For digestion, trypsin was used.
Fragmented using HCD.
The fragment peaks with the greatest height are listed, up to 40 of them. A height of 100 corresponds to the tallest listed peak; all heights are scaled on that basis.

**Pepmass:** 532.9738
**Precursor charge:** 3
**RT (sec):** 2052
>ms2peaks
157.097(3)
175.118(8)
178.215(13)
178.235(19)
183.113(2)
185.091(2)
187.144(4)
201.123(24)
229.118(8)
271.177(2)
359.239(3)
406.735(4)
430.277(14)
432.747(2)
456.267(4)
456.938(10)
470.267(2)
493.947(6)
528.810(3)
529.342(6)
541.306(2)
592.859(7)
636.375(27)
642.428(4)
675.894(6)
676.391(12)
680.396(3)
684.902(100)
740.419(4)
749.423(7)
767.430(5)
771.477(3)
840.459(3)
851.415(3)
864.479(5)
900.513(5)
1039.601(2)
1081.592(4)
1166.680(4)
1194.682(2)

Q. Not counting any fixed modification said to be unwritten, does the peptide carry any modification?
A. Negative.

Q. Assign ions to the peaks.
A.
* 175.12 = y1 +R
* 359.24 = y3 +AI
* 430.28 = y4 +A
* 529.34 = y5 +V
* 642.43 = y6 +L
* 771.48 = y7 +E
* 900.51 = y8 +E
* 528.81 = y9 2+ +R
* 592.86 = y10 2+ +K
* 636.38 = y11 2+ +S
* 684.90 = y12 2+ +P
* 456.94 = y12 3+
* 749.42 = y13 2+ +E
* 229.12 = b2 +VE
* 271.18 = y2-NH3
* 675.89 = y12-H2O 2+
* 676.39 = y12-NH3 2+
* 740.42 = y13-H2O 2+
* 201.12 = a2
* 157.10 = internal-PS-CO
* 185.09 = internal-PS

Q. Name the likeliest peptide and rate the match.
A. VEPSKREELVAAIR
Assignment confidence: secure